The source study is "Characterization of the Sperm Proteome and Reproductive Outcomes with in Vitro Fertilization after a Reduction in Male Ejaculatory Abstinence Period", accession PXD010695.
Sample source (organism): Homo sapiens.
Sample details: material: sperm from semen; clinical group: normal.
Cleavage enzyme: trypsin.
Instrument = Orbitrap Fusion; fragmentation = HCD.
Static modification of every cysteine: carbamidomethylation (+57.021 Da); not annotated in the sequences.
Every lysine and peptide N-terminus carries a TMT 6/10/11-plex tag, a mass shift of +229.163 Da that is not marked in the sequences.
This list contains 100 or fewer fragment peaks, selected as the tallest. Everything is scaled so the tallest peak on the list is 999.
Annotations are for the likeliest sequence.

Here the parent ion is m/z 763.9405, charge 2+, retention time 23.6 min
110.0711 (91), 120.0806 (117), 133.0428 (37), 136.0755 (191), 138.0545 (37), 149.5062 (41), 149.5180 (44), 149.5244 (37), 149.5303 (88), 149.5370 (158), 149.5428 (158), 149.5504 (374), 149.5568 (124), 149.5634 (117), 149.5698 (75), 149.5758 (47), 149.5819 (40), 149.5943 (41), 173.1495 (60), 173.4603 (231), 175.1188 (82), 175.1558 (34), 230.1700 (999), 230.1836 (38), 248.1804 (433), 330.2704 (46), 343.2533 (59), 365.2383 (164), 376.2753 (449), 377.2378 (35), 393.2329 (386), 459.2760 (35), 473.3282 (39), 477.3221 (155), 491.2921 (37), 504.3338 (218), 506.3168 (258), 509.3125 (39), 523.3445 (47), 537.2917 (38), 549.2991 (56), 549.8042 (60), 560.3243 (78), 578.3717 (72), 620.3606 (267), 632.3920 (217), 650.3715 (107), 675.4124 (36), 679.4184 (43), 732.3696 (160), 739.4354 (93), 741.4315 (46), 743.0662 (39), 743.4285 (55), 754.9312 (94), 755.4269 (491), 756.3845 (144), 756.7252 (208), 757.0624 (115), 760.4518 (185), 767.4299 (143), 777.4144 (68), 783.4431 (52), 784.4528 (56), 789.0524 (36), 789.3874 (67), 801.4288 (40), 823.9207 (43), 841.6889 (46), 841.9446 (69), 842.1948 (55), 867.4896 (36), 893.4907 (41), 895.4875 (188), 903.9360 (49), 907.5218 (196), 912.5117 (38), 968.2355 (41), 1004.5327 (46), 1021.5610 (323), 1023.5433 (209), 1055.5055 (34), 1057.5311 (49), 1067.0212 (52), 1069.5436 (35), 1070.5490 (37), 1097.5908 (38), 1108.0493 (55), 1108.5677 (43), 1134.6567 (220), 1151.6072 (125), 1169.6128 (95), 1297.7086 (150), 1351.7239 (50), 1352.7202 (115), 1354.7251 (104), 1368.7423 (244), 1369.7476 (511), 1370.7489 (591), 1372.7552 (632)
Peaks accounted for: 120.0806: imm. F | 136.0755: imm. Y | 230.1700: tag ion | 365.2383: a1 | 376.2753: y1 | 393.2329: b1 | 504.3338: y2 | 506.3168: b2 | 620.3606: b3 | 632.3920: y3 | 739.4354: a4 | 743.4285: y4-NH3 | 754.9312: parent-H2O 2+ | 755.4269: parent-NH3 2+ | 760.4518: y4 | 767.4299: b4 | 867.4896: a5 | 895.4875: b5 | 907.5218: y5 | 1004.5327: y6-NH3 | 1021.5610: y6 | 1023.5433: b6 | 1134.6567: y7 | 1151.6072: b7
Rank 1: YLNFQQQK [0.99]
Modified residues: only the fixed ones; Elemental formula: C65[13C]8H113N15[15N]2O18; Calculated mass: 1525.8659 Da; Backbone bonds with an ion: 7 of 7; Species: Homo sapiens; Measured neutral mass: 1525.866 Da